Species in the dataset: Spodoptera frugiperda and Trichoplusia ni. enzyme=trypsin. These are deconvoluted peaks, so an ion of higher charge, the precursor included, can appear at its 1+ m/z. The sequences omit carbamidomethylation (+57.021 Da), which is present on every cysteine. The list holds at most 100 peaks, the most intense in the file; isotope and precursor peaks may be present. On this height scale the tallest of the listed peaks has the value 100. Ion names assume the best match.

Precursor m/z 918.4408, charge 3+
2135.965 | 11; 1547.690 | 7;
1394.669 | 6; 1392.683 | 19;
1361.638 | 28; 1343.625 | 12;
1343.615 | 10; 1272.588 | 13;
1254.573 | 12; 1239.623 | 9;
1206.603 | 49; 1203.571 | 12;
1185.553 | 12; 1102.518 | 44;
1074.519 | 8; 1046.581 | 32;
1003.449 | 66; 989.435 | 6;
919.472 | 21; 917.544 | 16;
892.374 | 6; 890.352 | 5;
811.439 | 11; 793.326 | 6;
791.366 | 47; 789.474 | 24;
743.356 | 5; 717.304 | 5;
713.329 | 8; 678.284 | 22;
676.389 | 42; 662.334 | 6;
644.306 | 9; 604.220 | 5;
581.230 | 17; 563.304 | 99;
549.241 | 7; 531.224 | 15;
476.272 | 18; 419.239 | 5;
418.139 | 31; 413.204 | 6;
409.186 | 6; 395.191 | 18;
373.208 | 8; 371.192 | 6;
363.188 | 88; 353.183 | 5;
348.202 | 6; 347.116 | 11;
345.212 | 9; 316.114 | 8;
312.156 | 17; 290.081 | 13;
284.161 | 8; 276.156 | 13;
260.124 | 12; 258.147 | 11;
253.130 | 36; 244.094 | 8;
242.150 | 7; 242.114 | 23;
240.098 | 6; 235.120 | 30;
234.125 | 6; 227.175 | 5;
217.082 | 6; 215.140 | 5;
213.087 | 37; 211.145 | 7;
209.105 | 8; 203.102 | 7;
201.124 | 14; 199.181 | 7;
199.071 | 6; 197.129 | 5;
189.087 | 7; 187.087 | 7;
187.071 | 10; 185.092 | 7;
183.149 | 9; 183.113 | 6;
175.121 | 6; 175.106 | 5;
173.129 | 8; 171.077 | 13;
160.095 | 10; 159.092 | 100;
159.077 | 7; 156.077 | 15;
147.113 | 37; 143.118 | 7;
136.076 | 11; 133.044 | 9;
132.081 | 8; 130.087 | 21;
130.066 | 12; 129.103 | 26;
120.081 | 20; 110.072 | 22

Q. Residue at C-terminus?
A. Lysine (K)

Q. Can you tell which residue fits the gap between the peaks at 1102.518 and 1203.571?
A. A difference of 101.053 is observed; it matches threonine (T), residue mass 101.048.

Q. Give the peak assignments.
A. 110.072 (H immonium), 129.103 (y(1)-H2O), 130.066 (y(2)-NH3(2+)), 130.087 (y(1)-NH3), 133.044 (C(cam) immonium), 147.113 (y(1)), 159.077 (int(SA)), 159.092 (W immonium), 160.095 (W immonium 13C), 171.077 (int(TS-H2O)), 173.129 (int(VT-CO)), 183.113 (int(VT-H2O)), 183.149 (a(2)), 185.092 (int(PD-CO)), 189.087 (int(TS)), 199.071 (int(SE-H2O)), 199.181 (int(LI-CO)), 201.124 (int(VT)), 209.105 (int(HA)), 211.145 (b(2)), 213.087 (int(PD)), 217.082 (int(SE)), 227.175 (int(LI)), 235.120 (int(PH)), 242.114 (int(TSA-H2O)), 242.150 (int(QL)), 244.094 (int(NE)), 258.147 (y(2)-H2O), 260.124 (int(TSA)), 276.156 (y(2)), 290.081 (int(CE)), 312.156 (int(PDV)), 347.116 (int(WC)), 348.202 (b(3)), 353.183 (int(EQL-H2O)), 363.188 (y(3)), 371.192 (int(EQL)), 413.204 (int(PDVT)), 418.139 (int(CEQ)), 419.239 (b(4)), 476.272 (y(4)), 531.224 (int(CEQL)), 549.241 (int(PHANE)), 563.304 (y(5)), 604.220 (int(WCEQ)), 662.334 (b(6)), 676.389 (y(6)), 678.284 (int(PHANEE)), 789.474 (y(7)), 791.366 (b(7)), 1003.449 (b(9)), 1046.581 (y(9)), 1074.519 (a(10)), 1102.518 (b(10)), 1185.553 (b(11)-H2O), 1203.571 (b(11)), 1206.603 (y(10)), 1272.588 (b(12)-H2O), 1343.625 (b(13)-H2O), 1361.638 (b(13)), 1392.683 (y(11))

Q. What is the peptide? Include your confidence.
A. LPHANEEPDVTSAWCEQLISISEK [confident]

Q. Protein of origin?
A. Tripeptidyl-peptidase 2 (LOC118270623, A0A9R0DX03, Spodoptera frugiperda), residues 1151 to 1174.